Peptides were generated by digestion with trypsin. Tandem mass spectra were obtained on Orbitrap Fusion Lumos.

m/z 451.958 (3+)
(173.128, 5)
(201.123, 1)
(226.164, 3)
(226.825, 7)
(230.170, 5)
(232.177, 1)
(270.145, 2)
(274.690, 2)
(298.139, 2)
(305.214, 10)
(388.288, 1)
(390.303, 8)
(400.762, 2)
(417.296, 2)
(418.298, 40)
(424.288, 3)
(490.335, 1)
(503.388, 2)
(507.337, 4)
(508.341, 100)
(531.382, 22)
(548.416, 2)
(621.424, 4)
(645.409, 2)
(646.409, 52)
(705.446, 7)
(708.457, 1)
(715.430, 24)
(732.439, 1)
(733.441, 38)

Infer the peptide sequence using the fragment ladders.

For precursor m/z 451.958 and charge 3+: neutral mass 1352.852 Da.

The y-ion series, read from the C-terminus, with a start of 19.018 (water plus a proton):
y2 508.341: +489.323 = possibly G + K(+304.21)
y3 621.424: +113.083 = L/I
y4 708.457: +87.033 = S
The last y ion falls 645.40 short of MH+, which corresponds to a gap that this step does not resolve

b ladder, starting at 1.007 for a proton, read from the N-terminus:
b1 418.298: +417.291 = L/I with the terminal +304.21
b2 531.382: +113.084 = L/I
b3 646.409: +115.027 = D
b4 733.441: +87.032 = S
What is left from the last b ion to MH+ less water: 602.41 = a gap that this step does not resolve

That gives [+304.2071]-LLDSL<489.323>; these steps do not settle the rest. Read L as L or I.

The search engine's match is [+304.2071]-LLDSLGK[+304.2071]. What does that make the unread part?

- GK[+304.2071]: calculated 489.324, observed 489.323
The peptide's calculated mass is 1352.852 Da.

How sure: 0.99
Assignments:
173.128  int(SL-CO)
201.123  int(SL)
226.164  y1^2
305.214  tag ion
390.303  a1
418.298  b1
503.388  a2
508.341  y2
531.382  b2
621.424  y3
646.409  b3
705.446  a4
708.457  y4
715.430  b4-H2O
733.441  b4